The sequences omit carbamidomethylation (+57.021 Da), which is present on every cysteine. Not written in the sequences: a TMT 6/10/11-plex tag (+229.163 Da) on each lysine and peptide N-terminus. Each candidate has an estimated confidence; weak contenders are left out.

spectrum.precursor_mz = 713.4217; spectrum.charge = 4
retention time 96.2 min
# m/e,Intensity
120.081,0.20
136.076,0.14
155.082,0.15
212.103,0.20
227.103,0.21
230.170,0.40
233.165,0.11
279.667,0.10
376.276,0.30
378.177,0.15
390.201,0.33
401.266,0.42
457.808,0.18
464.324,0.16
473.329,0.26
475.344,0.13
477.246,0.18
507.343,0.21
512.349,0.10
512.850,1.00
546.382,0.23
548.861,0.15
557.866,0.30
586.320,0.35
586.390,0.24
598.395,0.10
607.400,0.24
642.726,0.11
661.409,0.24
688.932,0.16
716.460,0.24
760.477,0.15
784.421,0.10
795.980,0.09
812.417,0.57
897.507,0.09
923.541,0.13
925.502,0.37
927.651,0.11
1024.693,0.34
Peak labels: 376.276 is y1; 473.329 is y2; 464.324 is y4++; 1024.693 is y5; 512.850 is y5++; 586.390 is y6++; 716.460 is y8++; 642.726 is y14+++; 390.201 is b1; 586.320 is b3; 812.417 is b5; 925.502 is b6; 784.421 is a5; 897.507 is a6; 155.082 is int(PG); 212.103 is int(PGG); 227.103 is int(PE); 120.081 is imm F; 230.170 is tag ion
Proposed peptide: CPVPEIPGGPSVFIFPPKPK (prob. 0.99)
Modifications: only the fixed ones | Share of listed intensity explained: 61% | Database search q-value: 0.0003 | Order not fixed by the main ion series: P2-V3, P4-E5, P7-V12, F13-I14, P17-K18
Apparently also in the isolation window: VKDLVTVYVDAVK, 3+, precursor 712.78. Ions: 475.344 is y2; 546.382 is y3; 661.409 is y4; 760.477 is y5; 923.541 is y6

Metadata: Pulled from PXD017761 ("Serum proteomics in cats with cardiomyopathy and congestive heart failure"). The sample was obtained from Felis catus. Sample details: material: serum. Digested with trypsin. These spectra were measured on Q Exactive.